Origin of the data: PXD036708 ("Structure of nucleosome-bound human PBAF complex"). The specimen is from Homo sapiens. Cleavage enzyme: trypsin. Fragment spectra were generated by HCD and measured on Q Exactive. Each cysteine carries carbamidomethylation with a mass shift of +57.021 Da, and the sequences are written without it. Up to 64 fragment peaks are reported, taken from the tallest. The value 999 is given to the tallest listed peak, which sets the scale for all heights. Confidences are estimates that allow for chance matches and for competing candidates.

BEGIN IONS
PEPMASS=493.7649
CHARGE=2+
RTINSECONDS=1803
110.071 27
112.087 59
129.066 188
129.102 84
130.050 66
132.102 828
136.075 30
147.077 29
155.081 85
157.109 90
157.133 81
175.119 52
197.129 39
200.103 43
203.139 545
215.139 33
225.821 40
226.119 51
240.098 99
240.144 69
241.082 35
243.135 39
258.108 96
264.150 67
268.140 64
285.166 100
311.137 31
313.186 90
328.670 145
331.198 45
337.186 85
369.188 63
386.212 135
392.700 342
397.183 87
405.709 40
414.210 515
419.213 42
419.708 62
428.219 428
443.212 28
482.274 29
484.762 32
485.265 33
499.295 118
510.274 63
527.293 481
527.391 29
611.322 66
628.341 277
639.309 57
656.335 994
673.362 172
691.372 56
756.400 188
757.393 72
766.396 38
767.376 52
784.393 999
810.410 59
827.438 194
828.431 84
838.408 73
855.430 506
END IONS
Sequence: RQELEQAL
Confidence in the match: confident, 99%
Modifications: none | Precursor error: -4.1 ppm | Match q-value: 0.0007 | Protein: SWI/SNF-related matrix-associated actin-dependent regulator of chromatin subfamily D member 1 (SMARCD1, Q96GM5) | Protein positions: 503-510
Peak assignments:
112.087,immonium R-NH3
132.102,y1+
200.103,internal-QA
203.139,y2+
215.139,internal-EL-CO
240.098,internal-QE-H2O
243.135,internal-EL
258.108,internal-QE
264.150,b4++
268.140,b2-NH3+
285.166,b2+
313.186,y3-H2O+
328.670,b5++
331.198,y3+
386.212,a3+
392.700,b6++
397.183,b3-NH3+
414.210,b3+
419.213,b7-H2O++
419.708,b7-NH3++
428.219,b7++
443.212,y4-NH3+
484.762,p-H2O++
485.265,p-H2O++ M+1
499.295,a4+
527.293,b4+
628.341,a5+
639.309,b5-NH3+
656.335,b5+
756.400,a6+
784.393,b6+
827.438,a7+
838.408,b7-NH3+
855.430,b7+